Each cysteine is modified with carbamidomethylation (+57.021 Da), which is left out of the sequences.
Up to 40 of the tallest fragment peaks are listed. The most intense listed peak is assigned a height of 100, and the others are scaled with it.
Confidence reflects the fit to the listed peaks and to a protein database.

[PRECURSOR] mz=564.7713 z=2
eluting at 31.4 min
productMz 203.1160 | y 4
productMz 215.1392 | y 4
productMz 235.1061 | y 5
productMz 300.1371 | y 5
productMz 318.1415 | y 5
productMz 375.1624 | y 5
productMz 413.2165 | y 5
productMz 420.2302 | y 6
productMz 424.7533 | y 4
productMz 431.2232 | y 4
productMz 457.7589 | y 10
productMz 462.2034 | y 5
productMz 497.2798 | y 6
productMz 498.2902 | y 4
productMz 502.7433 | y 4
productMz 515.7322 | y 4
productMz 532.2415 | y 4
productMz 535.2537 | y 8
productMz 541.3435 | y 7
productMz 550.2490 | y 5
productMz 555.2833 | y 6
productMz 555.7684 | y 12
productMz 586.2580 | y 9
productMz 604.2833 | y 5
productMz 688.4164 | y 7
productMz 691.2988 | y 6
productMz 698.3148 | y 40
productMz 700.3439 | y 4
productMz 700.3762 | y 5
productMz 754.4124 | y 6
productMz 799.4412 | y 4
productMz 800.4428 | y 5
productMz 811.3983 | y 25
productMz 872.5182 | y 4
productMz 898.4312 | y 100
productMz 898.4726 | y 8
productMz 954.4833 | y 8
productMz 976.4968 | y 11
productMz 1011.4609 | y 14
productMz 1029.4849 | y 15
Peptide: VMSIYDAAMK
Probability correct: 99%
Elemental formula: C49H81N11O15S2
Calculated monoisotopic mass: 1127.5355 Da
Precursor mass error: -6.6 ppm
Matched intensity: 58%
Protein match: Aconitate hydratase (acnA, A0A0H3CE29)
Protein positions: 749-758
Species: Caulobacter vibrioides
Precursor neutral mass: 1127.528 Da
Order not fixed by the main ion series: A7-K10
Explained peaks:
300.1371 b3-H2O
413.2165 b4-H2O
420.2302 y4
535.2537 y5
555.7684 precursor-H2O++
698.3148 y6
811.3983 y7
898.4312 y8
1011.4609 y9-H2O
1029.4849 y9

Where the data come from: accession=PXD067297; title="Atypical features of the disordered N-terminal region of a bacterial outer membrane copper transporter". The analysed material came from Caulobacter vibrioides NA1000. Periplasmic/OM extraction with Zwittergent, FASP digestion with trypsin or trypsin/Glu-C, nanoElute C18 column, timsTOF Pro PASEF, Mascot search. Sample details: strain: NA1000; medium: PYE. Digestion protease: trypsin. The instrument was timsTOF Pro.